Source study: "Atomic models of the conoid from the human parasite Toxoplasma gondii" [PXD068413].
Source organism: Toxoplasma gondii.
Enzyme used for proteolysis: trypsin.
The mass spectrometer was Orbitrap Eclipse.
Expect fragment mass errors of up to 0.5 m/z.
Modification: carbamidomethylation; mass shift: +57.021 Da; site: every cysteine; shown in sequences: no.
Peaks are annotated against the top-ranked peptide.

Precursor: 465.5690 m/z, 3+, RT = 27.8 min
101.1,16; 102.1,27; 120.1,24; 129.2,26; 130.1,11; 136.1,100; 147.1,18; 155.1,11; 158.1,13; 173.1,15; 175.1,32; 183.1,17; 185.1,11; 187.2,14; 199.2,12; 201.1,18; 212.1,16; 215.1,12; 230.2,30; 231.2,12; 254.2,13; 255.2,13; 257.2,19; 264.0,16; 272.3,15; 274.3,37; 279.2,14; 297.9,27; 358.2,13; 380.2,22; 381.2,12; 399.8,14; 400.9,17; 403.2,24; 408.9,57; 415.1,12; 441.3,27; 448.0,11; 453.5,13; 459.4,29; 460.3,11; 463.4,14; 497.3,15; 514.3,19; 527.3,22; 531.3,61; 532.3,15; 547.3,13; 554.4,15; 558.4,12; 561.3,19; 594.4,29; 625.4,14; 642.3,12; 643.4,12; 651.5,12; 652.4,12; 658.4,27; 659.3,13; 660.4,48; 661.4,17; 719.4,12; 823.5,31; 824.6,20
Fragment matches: 175.1 y1 +R, 274.3 y2 +V, 403.2 y3 +E, 531.3 y4 +Q, 660.4 y5 +E, 823.5 y6 +Y, 230.2 b2 +TQ, 358.2 b3 +Q, 459.4 b4 +T, 561.3 b9++, 257.2 y2-NH3, 441.3 b4-H2O, 136.1 Imm-Y, 460.3 b4 iso1, 532.3 y4 iso1, 661.4 y5 iso1, 824.6 y6 iso1
Top candidate: TQQTIYEQEVR - 0.99
Molecular formula: C59H95N17O22
Explained intensity: 40%
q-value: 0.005
From protein: Uncharacterized protein (TGME49_313380, A0A125YKB4)
Protein's organism: Toxoplasma gondii